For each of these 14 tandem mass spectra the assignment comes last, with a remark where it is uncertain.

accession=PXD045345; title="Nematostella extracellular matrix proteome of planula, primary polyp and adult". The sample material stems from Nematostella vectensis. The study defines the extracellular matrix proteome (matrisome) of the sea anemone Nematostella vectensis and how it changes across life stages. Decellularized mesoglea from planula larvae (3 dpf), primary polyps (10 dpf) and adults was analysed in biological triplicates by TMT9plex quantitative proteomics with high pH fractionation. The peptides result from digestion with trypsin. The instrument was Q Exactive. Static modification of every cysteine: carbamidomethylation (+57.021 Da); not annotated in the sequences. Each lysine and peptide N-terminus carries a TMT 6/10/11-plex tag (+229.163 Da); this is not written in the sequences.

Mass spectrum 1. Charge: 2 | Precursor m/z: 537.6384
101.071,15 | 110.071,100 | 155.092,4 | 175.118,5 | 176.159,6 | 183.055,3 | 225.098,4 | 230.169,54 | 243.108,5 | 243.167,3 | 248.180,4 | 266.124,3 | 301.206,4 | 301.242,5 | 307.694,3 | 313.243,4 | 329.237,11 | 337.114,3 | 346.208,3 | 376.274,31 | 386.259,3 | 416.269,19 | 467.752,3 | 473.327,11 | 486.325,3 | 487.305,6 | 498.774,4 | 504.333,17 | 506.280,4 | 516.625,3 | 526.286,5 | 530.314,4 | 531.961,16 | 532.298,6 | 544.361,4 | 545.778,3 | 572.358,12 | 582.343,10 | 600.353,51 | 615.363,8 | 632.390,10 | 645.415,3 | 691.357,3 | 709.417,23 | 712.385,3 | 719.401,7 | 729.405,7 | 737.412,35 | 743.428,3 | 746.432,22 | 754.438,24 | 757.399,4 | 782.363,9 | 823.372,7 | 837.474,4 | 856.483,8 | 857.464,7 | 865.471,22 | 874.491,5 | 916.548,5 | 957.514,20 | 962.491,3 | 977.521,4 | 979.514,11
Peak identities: none made
Peptide matches: none found

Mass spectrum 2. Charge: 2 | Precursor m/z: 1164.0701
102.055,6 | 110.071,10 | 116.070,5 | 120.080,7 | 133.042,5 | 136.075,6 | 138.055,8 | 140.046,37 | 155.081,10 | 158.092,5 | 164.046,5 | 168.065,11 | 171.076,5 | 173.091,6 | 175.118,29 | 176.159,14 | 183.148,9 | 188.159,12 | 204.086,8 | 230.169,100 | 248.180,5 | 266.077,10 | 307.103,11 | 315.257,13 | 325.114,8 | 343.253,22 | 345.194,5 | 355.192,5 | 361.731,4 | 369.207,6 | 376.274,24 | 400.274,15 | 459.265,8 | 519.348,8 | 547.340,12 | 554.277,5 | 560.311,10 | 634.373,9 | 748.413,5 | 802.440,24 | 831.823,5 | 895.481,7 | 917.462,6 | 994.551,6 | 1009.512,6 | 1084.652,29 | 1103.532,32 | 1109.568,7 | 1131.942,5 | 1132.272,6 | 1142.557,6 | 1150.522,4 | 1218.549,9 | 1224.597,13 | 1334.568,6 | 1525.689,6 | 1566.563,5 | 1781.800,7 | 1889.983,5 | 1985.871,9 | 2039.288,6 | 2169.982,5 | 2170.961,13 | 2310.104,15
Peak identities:
175.118	y1 +R
459.265	y4 +AVN
560.311	y5 +T
802.440	y7 +LE
917.462	y8 +D
1103.532	y10 +GE
1218.549	y11 +D
343.253	b1 +I
400.274	b2 +G
547.340	b3 +F
634.373	b4 +S
748.413	b6 +GG
895.481	b7 +F
994.551	b8 +V
1109.568	b9 +D
1224.597	b10 +D
1525.689	b13 +GED
158.092	y1-NH3
315.257	a1
519.348	a3
102.055	imm. E
120.080	imm. F
230.169	tag ion
Peptide matches:
#1 IGFSGGFVDDGEDLETAVNR [near certain]
Elemental formula: C98[13C]4H156N25[15N]O36

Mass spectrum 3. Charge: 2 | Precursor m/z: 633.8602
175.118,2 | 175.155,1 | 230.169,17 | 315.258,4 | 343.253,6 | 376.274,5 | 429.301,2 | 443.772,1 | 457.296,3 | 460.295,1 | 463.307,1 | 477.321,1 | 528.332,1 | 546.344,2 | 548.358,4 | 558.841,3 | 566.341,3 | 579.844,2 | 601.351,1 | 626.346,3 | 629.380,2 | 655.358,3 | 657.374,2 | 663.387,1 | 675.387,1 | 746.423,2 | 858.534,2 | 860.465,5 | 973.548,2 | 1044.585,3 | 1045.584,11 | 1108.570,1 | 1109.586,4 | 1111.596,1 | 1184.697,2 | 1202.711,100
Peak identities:
376.274	y1 +K
463.307	y2 +S
343.253	b1 +L
457.296	b2 +N
528.332	b3 +A
657.374	b4 +E
546.344	y3-CH4SO
675.387	y4-CH4SO
746.423	y5-CH4SO
860.465	y6-CH4SO
315.258	a1
429.301	a2
629.380	a4
230.169	tag ion
Peptide matches:
#1 LNAEM[+15.9949]SK [very likely]
Elemental formula: C48[13C]8H97N11[15N]2O17S

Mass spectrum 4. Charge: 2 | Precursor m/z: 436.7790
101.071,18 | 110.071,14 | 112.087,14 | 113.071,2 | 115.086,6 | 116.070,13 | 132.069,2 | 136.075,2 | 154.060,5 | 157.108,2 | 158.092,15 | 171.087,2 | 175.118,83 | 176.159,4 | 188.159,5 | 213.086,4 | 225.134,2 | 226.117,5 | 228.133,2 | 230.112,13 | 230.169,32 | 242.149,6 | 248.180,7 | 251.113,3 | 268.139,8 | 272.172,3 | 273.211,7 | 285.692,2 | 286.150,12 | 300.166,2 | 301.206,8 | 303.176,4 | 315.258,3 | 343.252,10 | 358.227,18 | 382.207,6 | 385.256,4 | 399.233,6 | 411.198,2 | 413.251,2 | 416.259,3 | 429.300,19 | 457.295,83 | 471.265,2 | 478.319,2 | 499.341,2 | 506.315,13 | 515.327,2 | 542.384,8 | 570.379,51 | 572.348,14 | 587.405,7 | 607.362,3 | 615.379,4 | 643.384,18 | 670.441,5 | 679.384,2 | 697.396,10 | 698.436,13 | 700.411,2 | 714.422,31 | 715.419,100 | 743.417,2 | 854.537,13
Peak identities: none made
Peptide matches: no peptide assigned

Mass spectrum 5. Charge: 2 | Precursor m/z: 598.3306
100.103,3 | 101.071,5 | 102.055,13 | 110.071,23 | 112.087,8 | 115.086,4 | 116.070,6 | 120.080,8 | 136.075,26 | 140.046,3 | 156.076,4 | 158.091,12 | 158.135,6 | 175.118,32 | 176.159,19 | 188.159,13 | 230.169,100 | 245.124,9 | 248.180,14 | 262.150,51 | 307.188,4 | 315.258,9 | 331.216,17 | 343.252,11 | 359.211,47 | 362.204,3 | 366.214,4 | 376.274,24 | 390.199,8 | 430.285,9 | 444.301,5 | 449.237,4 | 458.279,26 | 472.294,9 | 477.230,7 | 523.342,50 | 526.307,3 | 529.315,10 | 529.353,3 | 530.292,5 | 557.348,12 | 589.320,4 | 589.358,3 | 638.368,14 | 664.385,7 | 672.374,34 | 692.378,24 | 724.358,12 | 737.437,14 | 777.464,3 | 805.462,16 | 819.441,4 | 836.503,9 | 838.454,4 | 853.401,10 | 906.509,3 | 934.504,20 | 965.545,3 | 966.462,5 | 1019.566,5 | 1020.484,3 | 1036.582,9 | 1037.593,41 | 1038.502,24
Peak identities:
175.118	y1 +R
262.150	y2 +S
724.358	y6
853.401	y7 +E
343.252	b1 +I
472.294	b2 +E
529.315	b3 +G
692.378	b4 +Y
805.462	b5 +L
934.504	b6 +E
158.091	y1-NH3
245.124	y2-NH3
315.258	a1
444.301	a2
664.385	a4
777.464	a5
906.509	a6
589.320	p-H2O²⁺
102.055	imm. E
112.087	imm. R-NH3
136.075	imm. Y
230.169	tag ion
Peptide matches:
#1 IEGYLESR [very likely]
Elemental formula: C50[13C]4H87N12[15N]O17

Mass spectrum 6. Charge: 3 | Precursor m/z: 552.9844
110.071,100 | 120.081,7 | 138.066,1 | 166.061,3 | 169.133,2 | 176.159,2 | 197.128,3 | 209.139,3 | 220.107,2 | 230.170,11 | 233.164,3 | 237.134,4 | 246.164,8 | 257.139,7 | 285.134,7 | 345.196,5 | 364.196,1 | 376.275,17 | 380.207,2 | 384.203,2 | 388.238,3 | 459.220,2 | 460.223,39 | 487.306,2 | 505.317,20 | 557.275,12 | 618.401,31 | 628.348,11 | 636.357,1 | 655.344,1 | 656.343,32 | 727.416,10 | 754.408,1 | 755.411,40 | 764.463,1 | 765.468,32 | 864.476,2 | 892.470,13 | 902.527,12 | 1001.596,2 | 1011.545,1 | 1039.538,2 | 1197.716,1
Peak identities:
376.275	y1 +K
505.317	y2 +E
618.401	y3 +I
765.468	y4 +F
636.357	b4
892.470	b6 +QQ
1039.538	b7 +F
487.306	y2-H2O
864.476	a6
1011.545	a7
120.081	imm. F
230.170	tag ion
Peptide matches:
#1 GYSVQQFIEK [very likely]
Elemental formula: C71[13C]8H123N15[15N]2O21

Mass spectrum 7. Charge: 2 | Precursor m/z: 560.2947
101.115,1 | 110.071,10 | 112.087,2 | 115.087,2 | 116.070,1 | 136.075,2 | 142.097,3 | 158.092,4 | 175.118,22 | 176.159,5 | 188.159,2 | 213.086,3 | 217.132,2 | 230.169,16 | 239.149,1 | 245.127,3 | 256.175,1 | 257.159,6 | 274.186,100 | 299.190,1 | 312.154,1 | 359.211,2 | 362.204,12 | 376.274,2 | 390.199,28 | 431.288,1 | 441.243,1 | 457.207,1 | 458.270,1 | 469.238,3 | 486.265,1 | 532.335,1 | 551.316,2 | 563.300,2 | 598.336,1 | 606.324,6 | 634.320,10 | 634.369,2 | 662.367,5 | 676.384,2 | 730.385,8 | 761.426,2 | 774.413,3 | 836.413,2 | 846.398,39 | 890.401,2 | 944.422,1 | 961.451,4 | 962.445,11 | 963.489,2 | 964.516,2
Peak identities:
175.118	y1 +R
274.186	y2 +V
486.265	y4 +PD
730.385	y6 +PF
390.199	b1 +C
634.320	b3 +PF
846.398	b5 +PD
158.092	y1-NH3
256.175	y2-H2O
257.159	y2-NH3
469.238	b2-H2O
362.204	a1
606.324	a3
213.086	internal-PD
217.132	internal-PF-CO
245.127	internal-PF
312.154	internal-PDV
457.207	internal-PFPD
112.087	imm. R-NH3
230.169	tag ion
Peptide matches:
#1 CPFPDVR [long shot]

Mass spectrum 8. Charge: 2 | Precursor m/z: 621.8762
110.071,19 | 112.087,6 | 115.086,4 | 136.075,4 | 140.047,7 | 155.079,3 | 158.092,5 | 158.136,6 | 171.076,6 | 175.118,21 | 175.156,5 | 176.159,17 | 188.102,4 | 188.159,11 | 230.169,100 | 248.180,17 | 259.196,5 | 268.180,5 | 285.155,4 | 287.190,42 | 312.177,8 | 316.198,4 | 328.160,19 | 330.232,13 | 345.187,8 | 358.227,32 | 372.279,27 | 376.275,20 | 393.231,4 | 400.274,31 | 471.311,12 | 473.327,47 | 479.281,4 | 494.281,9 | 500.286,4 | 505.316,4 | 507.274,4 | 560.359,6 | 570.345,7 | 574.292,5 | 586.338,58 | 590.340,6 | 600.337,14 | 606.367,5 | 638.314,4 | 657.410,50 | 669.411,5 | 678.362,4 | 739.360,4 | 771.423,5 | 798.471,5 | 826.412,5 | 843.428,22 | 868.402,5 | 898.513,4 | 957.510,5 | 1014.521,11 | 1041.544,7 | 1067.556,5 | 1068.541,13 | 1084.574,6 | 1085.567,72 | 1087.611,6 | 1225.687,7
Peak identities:
376.275	y1 +K
473.327	y2 +P
560.359	y3 +S
657.410	y4 +P
358.227	b1 +Q
471.311	b2 +L
586.338	b3 +D
330.232	a1
230.169	tag ion
Peptide matches:
#1 QLDPSPK [likely]

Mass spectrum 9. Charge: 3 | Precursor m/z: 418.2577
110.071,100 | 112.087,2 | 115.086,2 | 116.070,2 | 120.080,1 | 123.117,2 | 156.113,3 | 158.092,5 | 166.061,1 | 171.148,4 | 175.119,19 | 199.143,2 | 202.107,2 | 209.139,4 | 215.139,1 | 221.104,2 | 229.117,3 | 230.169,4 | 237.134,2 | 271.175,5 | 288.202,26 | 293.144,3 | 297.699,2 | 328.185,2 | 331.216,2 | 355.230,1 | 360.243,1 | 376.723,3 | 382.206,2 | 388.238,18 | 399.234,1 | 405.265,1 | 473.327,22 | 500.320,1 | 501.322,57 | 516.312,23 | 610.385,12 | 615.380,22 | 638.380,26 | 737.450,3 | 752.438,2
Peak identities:
175.119	y1 +R
288.202	y2 +L
516.312	y4 +VE
615.380	y5 +V
752.438	y6 +H
376.723	y6²⁺
331.216	b1 +T
388.238	b2 +G
501.322	b3 +L
638.380	b4 +H
737.450	b5 +V
158.092	y1-NH3
271.175	y2-NH3
399.234	y3-H2O
360.243	a2
473.327	a3
610.385	a4
171.148	internal-VV-CO
199.143	internal-VV
209.139	internal-HV-CO
229.117	internal-VE
237.134	internal-HV
328.185	internal-VVE
110.071	imm. H
112.087	imm. R-NH3
230.169	tag ion
Peptide matches:
#1 TGLHVVELR [very likely]
Elemental formula: C53[13C]4H98N15[15N]O15

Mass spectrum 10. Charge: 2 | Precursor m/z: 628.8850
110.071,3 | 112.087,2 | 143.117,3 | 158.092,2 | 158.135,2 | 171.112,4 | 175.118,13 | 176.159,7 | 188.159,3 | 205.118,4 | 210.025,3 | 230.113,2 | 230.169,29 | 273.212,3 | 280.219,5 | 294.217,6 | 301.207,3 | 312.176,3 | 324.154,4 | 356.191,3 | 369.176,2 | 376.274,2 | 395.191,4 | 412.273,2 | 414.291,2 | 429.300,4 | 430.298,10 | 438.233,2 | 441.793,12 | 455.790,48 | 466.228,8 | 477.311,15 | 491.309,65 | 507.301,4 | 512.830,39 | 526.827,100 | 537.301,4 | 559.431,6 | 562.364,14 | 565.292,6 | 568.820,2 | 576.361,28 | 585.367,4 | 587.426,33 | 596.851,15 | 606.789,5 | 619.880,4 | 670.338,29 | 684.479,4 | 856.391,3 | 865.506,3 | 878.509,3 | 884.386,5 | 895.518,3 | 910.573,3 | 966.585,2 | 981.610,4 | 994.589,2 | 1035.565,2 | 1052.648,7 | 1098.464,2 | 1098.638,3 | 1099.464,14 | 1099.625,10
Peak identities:
205.118	y2 +VS
670.338	y7
587.426	b1 +K
684.479	b2 +P
910.573	b4 +PE
455.790	b4²⁺
981.610	b5 +A
491.309	b5²⁺
1052.648	b6 +A
526.827	b6²⁺
576.361	b7²⁺ +V
559.431	a1
619.880	p-H2O²⁺
143.117	internal-AV-CO
171.112	internal-AV
324.154	internal-PPE
369.176	internal-PEAA
395.191	internal-PPEA
466.228	internal-PPEAA
565.292	internal-PPEAAV
230.169	tag ion
Peptide matches:
#1 KPPEAAVS [likely]

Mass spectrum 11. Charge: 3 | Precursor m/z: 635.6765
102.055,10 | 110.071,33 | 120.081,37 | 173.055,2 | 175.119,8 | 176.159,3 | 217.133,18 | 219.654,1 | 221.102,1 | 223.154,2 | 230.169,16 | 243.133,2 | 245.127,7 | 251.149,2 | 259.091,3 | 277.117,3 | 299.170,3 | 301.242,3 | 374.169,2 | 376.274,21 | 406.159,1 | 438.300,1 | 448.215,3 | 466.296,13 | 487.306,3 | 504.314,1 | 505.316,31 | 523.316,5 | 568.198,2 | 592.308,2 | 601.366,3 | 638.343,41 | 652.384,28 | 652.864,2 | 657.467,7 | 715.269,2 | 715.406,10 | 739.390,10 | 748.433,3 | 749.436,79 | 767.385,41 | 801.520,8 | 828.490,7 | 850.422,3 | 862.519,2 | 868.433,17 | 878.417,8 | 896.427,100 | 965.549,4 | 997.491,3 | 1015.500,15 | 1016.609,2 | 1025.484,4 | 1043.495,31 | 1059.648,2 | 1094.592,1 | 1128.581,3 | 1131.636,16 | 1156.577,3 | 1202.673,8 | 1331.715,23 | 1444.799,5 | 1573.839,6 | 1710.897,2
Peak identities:
376.274	y1 +K
505.316	y2 +E
652.384	y3 +F
749.436	y4 +P
862.519	y5 +L
466.296	b2 +VH
523.316	b3 +G
638.343	b4 +D
767.385	b5 +E
896.427	b6 +E
1043.495	b7 +F
1156.577	b8 +L
487.306	y2-H2O
878.417	b6-H2O
1025.484	b7-H2O
301.242	a1
438.300	a2
739.390	a5
868.433	a6
1015.500	a7
1128.581	a8
173.055	internal-GD
217.133	internal-PF-CO
245.127	internal-PF
259.091	internal-EE
277.117	internal-EF
374.169	internal-PFE
406.159	internal-EEF
102.055	imm. E
110.071	imm. H
120.081	imm. F
230.169	tag ion
Peptide matches:
#1 VHGDEEFLPFEK [near certain]
Elemental formula: C83[13C]8H135N17[15N]2O25

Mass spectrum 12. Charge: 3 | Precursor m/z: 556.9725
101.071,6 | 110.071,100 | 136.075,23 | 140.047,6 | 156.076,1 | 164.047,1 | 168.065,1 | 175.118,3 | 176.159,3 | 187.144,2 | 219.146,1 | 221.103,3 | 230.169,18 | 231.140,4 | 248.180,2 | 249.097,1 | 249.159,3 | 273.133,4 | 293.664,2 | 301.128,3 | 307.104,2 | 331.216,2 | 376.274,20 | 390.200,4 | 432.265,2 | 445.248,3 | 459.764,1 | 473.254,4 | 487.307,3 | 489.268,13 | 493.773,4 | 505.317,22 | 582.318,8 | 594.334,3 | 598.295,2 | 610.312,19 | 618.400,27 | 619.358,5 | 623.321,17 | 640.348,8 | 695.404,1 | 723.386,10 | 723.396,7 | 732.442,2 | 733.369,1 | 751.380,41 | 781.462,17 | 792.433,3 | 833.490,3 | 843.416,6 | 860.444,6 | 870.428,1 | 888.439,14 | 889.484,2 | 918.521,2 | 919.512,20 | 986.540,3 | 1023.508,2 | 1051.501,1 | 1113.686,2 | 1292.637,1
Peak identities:
376.274	y1 +K
505.317	y2 +E
618.400	y3 +L
781.462	y4 +Y
918.521	y5 +H
459.764	y5²⁺
331.216	b1 +T
623.321	b3 +EY
751.380	b4 +Q
888.439	b5 +H
1051.501	b6 +Y
487.307	y2-H2O
733.369	b4-H2O
870.428	b5-H2O
432.265	a2
723.386	a4
860.444	a5
1023.508	a6
273.133	internal-HY-CO
301.128	internal-HY
101.071	imm. Q
110.071	imm. H
136.075	imm. Y
230.169	tag ion
Peptide matches:
#1 TEYQHYLEK [near certain]
Elemental formula: C71[13C]8H119N15[15N]2O22

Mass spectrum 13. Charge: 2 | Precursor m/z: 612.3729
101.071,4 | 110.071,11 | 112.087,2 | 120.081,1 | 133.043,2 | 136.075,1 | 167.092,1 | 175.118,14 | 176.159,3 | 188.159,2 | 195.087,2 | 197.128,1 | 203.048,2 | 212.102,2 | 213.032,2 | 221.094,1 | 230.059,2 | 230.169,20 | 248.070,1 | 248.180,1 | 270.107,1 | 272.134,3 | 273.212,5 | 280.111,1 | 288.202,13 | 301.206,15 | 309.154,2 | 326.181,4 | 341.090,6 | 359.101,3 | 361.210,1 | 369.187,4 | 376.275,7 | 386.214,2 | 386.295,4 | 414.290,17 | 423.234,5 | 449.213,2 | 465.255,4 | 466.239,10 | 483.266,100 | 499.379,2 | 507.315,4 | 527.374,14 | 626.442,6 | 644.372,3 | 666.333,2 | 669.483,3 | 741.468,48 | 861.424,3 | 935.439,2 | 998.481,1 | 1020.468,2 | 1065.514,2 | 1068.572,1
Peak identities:
175.118	y1 +R
386.214	y3 +PN
483.266	y4 +P
301.206	b1 +A
414.290	b2 +I
527.374	b3 +I
626.442	b4 +V
741.468	b5 +D
272.134	y2-NH3
369.187	y3-NH3
465.255	y4-H2O
466.239	y4-NH3
273.212	a1
386.295	a2
499.379	a3
212.102	internal-PN
309.154	internal-PPN
112.087	imm. R-NH3
230.169	tag ion
Peptide matches:
#1 AIIVDPPNR [very likely]
Elemental formula: C52[13C]4H95N14[15N]O15

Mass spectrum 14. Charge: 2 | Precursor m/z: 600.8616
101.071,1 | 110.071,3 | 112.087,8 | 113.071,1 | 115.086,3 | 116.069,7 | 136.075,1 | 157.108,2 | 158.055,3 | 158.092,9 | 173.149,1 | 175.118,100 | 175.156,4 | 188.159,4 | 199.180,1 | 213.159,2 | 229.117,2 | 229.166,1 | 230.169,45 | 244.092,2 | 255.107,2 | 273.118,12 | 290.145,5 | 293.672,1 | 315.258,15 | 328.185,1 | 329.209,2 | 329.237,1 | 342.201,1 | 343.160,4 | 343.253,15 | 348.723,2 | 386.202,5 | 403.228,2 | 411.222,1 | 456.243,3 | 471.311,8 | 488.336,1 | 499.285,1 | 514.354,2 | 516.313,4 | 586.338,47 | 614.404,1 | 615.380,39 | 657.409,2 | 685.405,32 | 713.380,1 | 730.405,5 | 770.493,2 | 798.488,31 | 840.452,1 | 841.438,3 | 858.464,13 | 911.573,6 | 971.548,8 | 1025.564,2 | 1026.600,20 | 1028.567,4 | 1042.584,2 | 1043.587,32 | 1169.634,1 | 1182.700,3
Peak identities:
175.118	y1 +R
290.145	y2 +D
403.228	y3 +I
516.313	y4 +L
615.380	y5 +V
730.405	y6 +D
858.464	y7 +Q
343.253	b1 +I
471.311	b2 +Q
586.338	b3 +D
685.405	b4 +V
798.488	b5 +L
911.573	b6 +I
1026.600	b7 +D
157.108	y1-H2O
158.092	y1-NH3
273.118	y2-NH3
386.202	y3-NH3
499.285	y4-NH3
713.380	y6-NH3
840.452	y7-H2O
841.438	y7-NH3
315.258	a1
657.409	a4
770.493	a5
213.159	internal-VL
229.117	internal-ID
244.092	internal-QD
328.185	internal-DVL
342.201	internal-LID
343.160	internal-QDV
456.243	internal-QDVL
101.071	imm. Q
112.087	imm. R-NH3
230.169	tag ion
Peptide matches:
#1 IQDVLIDR [near certain]
Elemental formula: C50[13C]4H94N13[15N]O16